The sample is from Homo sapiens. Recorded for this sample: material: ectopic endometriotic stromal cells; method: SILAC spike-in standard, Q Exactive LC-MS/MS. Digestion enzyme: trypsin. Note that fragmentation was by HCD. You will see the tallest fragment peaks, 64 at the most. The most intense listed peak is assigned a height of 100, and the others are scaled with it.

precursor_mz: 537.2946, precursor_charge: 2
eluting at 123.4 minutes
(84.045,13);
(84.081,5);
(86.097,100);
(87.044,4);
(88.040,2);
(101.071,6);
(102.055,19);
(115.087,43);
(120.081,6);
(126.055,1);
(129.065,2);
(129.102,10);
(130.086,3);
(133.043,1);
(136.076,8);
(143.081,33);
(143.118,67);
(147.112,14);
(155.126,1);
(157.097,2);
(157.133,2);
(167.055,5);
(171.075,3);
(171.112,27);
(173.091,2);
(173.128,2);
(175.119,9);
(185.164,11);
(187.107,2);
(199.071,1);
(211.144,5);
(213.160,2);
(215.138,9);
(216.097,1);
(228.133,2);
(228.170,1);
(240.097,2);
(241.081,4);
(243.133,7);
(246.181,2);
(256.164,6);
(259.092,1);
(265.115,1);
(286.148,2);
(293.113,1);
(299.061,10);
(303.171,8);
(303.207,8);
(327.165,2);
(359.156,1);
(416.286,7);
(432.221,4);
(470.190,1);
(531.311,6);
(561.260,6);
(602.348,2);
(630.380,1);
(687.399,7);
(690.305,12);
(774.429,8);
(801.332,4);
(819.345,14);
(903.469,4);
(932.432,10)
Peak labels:
84.081 Imm-K-NH3
86.097 Imm-L/I
88.040 Imm-D
129.102 y1-H2O
130.086 y1-NH3
143.118 a2
147.112 y1
157.097 internal GV
171.112 b2
215.138 internal LQ[Deamidated]-CO
228.170 y2-H2O
243.133 internal LQ[Deamidated]
246.181 y2
303.207 y3
359.156 internal SGVD
416.286 y4
531.311 y5
630.380 y6
687.399 y7
774.429 y8
903.469 y9
What it could be: {"GLQ[Deamidated]SGVDIGVK": 0.99}
Modifications: deamidation on Q3; Elemental formula: C46H80N12O17; Species: Homo sapiens; Neutral mass: 1072.575 Da; Residues the ladder does not order: G1-L2